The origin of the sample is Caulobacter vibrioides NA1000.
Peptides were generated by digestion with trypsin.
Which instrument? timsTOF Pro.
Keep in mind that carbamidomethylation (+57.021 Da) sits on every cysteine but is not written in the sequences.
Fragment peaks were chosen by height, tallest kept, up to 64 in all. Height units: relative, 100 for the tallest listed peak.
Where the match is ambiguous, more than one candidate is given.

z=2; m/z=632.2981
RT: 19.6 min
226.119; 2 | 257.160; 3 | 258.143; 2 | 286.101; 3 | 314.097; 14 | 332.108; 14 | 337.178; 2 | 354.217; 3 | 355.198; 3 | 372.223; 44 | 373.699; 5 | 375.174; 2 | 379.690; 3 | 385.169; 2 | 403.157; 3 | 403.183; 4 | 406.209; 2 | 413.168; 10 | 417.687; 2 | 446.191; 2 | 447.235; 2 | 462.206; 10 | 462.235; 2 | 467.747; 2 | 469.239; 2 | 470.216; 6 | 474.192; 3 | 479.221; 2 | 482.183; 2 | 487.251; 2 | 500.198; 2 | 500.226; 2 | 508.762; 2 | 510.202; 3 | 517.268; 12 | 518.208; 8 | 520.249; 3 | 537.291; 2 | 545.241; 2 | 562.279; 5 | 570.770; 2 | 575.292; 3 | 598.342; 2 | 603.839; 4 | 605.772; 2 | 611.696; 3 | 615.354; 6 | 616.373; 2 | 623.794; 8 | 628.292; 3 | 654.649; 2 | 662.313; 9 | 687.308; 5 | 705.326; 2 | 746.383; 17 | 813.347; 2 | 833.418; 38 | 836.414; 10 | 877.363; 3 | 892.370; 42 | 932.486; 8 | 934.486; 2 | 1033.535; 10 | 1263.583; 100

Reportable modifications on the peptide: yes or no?
Nope.

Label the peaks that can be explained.
372.223 y3
487.251 y4
746.383 y6
373.699 y6²⁺
833.418 y7
932.486 y8
1033.535 y9
517.268 y9²⁺
332.108 b3
518.208 b5
892.370 b8
257.160 y2-H2O
258.143 y2-NH3
355.198 y3-NH3
469.239 y4-H2O
508.762 y9-NH3²⁺
314.097 b3-H2O
413.168 b4-H2O
500.198 b5-H2O
1263.583 precursor
226.119 PQ internal
403.183 DTVS internal

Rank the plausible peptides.
DDTVSMKDPQK
Probability correct: 0.99